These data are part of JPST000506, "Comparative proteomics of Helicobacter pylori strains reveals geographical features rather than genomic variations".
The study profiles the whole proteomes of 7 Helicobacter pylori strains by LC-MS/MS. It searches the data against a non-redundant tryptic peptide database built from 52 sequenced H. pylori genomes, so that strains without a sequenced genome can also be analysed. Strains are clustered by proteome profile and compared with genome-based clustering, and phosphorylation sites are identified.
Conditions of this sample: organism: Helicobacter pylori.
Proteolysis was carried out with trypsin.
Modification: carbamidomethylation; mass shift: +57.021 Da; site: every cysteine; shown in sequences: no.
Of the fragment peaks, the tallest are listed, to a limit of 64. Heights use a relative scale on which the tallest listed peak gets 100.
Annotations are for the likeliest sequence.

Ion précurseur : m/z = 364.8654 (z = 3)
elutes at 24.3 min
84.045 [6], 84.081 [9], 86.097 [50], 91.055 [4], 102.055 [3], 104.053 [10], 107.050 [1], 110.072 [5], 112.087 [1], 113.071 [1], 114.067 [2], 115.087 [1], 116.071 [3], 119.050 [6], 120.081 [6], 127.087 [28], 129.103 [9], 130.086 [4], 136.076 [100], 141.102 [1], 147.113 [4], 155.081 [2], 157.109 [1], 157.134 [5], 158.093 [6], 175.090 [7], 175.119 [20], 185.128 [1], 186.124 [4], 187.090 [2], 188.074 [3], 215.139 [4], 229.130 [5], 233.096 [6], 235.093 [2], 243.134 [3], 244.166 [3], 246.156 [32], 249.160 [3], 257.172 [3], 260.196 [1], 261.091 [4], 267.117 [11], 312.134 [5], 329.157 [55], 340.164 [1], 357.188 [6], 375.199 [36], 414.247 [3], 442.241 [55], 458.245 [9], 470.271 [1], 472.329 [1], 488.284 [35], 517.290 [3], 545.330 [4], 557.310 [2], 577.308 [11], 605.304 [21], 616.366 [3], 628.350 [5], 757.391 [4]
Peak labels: 175.119 = y1, 246.156 = y2, 375.199 = y3, 488.284 = y4, 329.157 = b3, 442.241 = b4, 605.304 = b5, 157.109 = y1-H2O, 158.093 = y1-NH3, 229.130 = y2-NH3, 357.188 = y3-H2O, 470.271 = y4-H2O, 312.134 = b3-NH3, 414.247 = a4, 577.308 = a5, 215.139 = internal-LE-CO, 243.134 = internal-LE, 84.045 = E-H2O immonium, 86.097 = L/I immonium, 102.055 = E immonium, 112.087 = R-NH3 immonium, 136.076 = Y immonium
Potential peptides:
1. RGDLYLEAR: very high
Modifications: none
Precursor error: +1.8 ppm
Backbone bonds with an ion: 6 of 8
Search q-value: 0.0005
Protein match: Chaperone protein DnaJ (dnaJ, Q9ZJQ2)
Organism: Helicobacter pylori
Neutral mass: 1091.574 Da
Residues the ladder does not order: R1-D3